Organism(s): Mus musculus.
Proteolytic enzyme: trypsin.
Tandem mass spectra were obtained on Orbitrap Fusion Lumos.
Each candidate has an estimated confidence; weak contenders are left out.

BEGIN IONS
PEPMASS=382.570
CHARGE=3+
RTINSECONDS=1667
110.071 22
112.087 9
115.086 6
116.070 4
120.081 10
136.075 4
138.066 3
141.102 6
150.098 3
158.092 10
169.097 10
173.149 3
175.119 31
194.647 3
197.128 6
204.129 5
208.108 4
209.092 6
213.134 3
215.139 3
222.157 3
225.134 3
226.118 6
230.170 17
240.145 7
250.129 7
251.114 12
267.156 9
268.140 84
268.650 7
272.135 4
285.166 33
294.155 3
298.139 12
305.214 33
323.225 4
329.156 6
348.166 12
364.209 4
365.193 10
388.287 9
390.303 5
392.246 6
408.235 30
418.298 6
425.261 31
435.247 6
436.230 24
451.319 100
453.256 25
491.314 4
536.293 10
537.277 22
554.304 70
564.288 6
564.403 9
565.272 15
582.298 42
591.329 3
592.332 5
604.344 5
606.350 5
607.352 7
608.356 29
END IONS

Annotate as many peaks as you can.
112.087	Imm-R-NH3
141.102	internal PA-CO
169.097	internal PA
267.156	b2-H2O
268.140	b2-NH3
285.166	b2
298.139	internal PAE
305.214	whole tag
364.209	b3-H2O
365.193	b3-NH3
425.261	a4
435.247	b4-H2O
436.230	b4-NH3
451.319	y1
453.256	b4
554.304	a5
564.288	b5-H2O
564.403	y2
565.272	b5-NH3
582.298	b5

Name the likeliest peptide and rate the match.
#1 QRPAEIK(+304.21) [very likely]

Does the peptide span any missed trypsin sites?
The peptide contains none.

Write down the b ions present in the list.
b2, b4 and b5.